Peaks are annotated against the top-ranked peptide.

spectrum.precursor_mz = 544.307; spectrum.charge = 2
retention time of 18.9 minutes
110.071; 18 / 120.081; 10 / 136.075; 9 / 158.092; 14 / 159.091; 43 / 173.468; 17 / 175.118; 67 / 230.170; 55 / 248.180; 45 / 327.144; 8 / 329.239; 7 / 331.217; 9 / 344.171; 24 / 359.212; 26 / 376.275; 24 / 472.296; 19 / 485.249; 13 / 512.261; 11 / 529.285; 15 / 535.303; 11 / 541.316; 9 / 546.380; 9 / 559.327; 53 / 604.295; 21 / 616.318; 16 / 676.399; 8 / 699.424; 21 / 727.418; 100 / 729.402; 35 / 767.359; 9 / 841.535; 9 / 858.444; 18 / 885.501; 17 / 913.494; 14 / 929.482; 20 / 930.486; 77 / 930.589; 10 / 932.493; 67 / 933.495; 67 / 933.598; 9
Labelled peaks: y1 (175.12), y4 (529.29), y5 (616.32), y6 (729.40), b1 (359.21), b2 (472.30), b3 (559.33), b5 (727.42), b6 (913.49), y1-NH3 (158.09), y2-NH3 (344.17), y4-NH3 (512.26), b3-H2O (541.32), a1 (331.22), a5 (699.42), a6 (885.50), precursor-H2O++ (535.30), Imm-W (159.09), intact tag (230.17)
Call: (+229.16)-ELSPAWR
How sure: confident, 99%
PTMs: a TMT 6/10/11-plex tag on the N-terminus | Protein: Uncharacterized protein (CTHT_0040850, G0SA34) | Location: 267-273

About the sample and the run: Sample organism: Thermochaetoides thermophila. Conditions of this sample: strain: CGMCC 3.17990; material: mycelium; medium: CCM medium; time: 3 days growth; temperature: 30, 50 and 55 °C mixed in one TMT set; fraction: 7. enzyme=trypsin. Recorded with HCD fragmentation (instrument: Q Exactive Plus).